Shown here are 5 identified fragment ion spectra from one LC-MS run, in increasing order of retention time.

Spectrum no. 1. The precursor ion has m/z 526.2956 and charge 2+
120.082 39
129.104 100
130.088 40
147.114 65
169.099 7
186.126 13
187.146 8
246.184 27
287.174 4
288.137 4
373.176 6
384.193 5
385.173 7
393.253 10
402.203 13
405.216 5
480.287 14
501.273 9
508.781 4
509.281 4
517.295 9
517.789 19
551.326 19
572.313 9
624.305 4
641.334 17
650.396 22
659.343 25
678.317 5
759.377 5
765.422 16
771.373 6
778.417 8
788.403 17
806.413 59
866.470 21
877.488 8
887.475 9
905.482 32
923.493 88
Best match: KGTDVASFVK, secure, 99%
Ions assigned: imm(F) = 120.082 | y1-H2O = 129.104 | y1-NH3 = 130.088 | y1 = 147.114 | b2-NH3 = 169.099 | b2 = 186.126 | y2 = 246.184 | b3 = 287.174 | internal-GTDV = 373.176 | b4-H2O = 384.193 | b4-NH3 = 385.173 | y3 = 393.253 | b4 = 402.203 | internal-VASF = 405.216 | y4 = 480.287 | b5 = 501.273 | precursor-H2O^2+ = 517.295 | precursor-NH3^2+ = 517.789 | y5 = 551.326 | b6 = 572.313 | b7-H2O = 641.334 | y6 = 650.396 | b7 = 659.343 | y7 = 765.422 | a8 = 778.417 | b8-H2O = 788.403 | b8 = 806.413 | y8 = 866.470 | a9 = 877.488 | b9-H2O = 887.475 | b9 = 905.482 | y9 = 923.493

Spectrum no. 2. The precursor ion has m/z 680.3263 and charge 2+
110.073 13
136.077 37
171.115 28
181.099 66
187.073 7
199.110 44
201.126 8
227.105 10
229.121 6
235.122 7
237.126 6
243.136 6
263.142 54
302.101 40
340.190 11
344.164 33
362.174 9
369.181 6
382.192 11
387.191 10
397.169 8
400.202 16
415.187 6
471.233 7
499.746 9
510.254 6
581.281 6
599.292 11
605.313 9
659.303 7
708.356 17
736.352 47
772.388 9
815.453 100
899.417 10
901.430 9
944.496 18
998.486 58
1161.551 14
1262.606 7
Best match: PTYPELMQHPF, secure, 99%
Ions assigned: imm(H) = 110.073 | imm(Y) = 136.077 | a2 = 171.115 | b2-H2O = 181.099 | b2 = 199.110 | internal-PE = 227.105 | internal-HP = 235.122 | internal-EL = 243.136 | y2 = 263.142 | internal-PEL = 340.190 | b3-H2O = 344.164 | b3 = 362.174 | y3-H2O = 382.192 | internal-MQH = 397.169 | y3 = 400.202 | internal-PELM = 471.233 | y8^2+ = 499.746 | y4-H2O = 510.254 | y9^2+ = 581.281 | internal-PELMQ = 599.292 | y5 = 659.303 | internal-PELMQH = 736.352 | y6 = 772.388 | y7 = 901.430 | y8 = 998.486 | y9 = 1161.551 | y10 = 1262.606
Probable second peptide in the scan: ADDLEPIMELGR, 2+, precursor 679.84. Ions: b2 = 187.073 | b3 = 302.101 | b4 = 415.187 | y5 = 605.313 | y7 = 815.453 | y8 = 944.496

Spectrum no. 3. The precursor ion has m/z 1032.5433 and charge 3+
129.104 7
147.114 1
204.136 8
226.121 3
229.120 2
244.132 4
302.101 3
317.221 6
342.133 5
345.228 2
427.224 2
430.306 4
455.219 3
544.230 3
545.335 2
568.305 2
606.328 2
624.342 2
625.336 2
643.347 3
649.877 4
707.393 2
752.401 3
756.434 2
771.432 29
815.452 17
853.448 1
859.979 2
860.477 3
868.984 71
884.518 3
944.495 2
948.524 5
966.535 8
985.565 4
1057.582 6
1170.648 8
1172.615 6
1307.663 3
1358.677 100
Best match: LMDTSLDKFYKQVIDKGQTIPEDILGK, probable, 90%
Ions assigned: y1-H2O = 129.104 | y1 = 147.114 | y2 = 204.136 | internal-LD = 229.120 | internal-DK = 244.132 | y3 = 317.221 | internal-PED = 342.133 | y4 = 430.306 | internal-IPED = 455.219 | y5 = 545.335 | internal-PEDIL = 568.305 | y12^2+ = 649.877 | y13^2+ = 707.393 | y7 = 771.432 | y16-NH3^2+ = 868.984 | y8 = 884.518 | y9 = 985.565 | y11 = 1170.648

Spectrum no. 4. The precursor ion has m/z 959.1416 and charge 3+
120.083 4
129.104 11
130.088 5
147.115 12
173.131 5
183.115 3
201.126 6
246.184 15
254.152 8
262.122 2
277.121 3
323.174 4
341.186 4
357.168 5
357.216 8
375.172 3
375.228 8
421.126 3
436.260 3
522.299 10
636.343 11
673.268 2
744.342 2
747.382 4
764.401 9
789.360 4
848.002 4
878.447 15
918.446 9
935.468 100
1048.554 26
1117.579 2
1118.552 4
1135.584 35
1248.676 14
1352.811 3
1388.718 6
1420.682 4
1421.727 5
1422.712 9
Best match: [Gln->pyro-Glu]-QTSSTPPRDLDSKAC[Carbamidomethyl]ISIGNQNFEVK, probable, 90%
Ions assigned: imm(F) = 120.083 | y1-H2O = 129.104 | y1-NH3 = 130.088 | y1 = 147.115 | internal-IS-CO = 173.131 | internal-IS-H2O = 183.115 | internal-IS = 201.126 | y2 = 246.184 | internal-NF = 262.122 | internal-FE = 277.121 | y3-H2O = 357.216 | y3 = 375.228 | y4 = 522.299 | y5 = 636.343 | y6-NH3 = 747.382 | y6 = 764.401 | y7 = 878.447 | y8-NH3 = 918.446 | y8 = 935.468 | y9 = 1048.554 | y10-H2O = 1117.579 | y10-NH3 = 1118.552 | y10 = 1135.584 | y11 = 1248.676

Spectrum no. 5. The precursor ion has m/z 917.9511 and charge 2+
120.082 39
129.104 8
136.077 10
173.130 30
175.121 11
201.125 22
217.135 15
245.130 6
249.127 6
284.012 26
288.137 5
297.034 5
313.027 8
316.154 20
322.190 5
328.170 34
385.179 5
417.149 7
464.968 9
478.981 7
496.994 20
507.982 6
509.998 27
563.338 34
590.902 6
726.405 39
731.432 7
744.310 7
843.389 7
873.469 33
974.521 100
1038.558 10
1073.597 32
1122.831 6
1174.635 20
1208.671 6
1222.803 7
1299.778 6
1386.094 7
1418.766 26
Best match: [Acetyl]-VDC[Carbamidomethyl]PFTVTFYGALFR, secure, 99%
Ions assigned: imm(F) = 120.082 | imm(Y) = 136.077 | internal-TV-CO = 173.130 | y1 = 175.121 | internal-TV = 201.125 | internal-PF-CO = 217.135 | internal-PF = 245.130 | internal-FT = 249.127 | y2 = 322.190 | b3 = 417.149 | y5 = 563.338 | y6 = 726.405 | b6-H2O = 744.310 | b7-H2O = 843.389 | y7 = 873.469 | y8 = 974.521 | y9 = 1073.597 | y10 = 1174.635 | y12 = 1418.766

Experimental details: Organism: Homo sapiens. Note that fragmentation was by HCD.